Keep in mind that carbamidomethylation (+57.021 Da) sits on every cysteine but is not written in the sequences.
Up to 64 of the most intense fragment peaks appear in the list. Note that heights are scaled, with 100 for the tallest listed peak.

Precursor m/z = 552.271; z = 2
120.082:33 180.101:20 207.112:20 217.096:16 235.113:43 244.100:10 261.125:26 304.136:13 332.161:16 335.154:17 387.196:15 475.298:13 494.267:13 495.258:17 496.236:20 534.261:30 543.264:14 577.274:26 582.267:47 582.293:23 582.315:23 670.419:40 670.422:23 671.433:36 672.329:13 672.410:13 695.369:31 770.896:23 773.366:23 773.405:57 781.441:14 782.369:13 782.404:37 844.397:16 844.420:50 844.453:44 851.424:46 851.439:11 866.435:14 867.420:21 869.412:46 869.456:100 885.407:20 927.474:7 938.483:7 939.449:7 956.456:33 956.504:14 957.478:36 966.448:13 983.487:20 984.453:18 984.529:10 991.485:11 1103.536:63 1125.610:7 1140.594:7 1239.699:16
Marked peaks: 120.08 [Imm-F], 207.11 [a2], 217.10 [b2-H2O], 495.26 [y4], 543.26 [parent-H2O^2+], 582.29 [y5], 695.37 [y6], 782.40 [y7], 851.42 [y8-H2O], 939.45 [y9-NH3], 956.46 [y9], 1103.54 [parent]
Candidate: FSSSLSSNFK
Posterior probability: 99%
Formula: C49H74N12O17; From protein: ATP binding cassette subfamily B MDR TAP (D915_006539, A0A4E0RA79); Protein positions: 903-912; Taxon: Fasciola hepatica; Precursor neutral mass: 1102.527 Da

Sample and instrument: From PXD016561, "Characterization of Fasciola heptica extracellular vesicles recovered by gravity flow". In terms of species, the sample is from Fasciola hepatica. Conditions of this sample: material: extracellular vesicles from excretory-secretory products; time: adult stage, 5 h culture; extract: gravity flow dialysis isolation. enzyme=trypsin.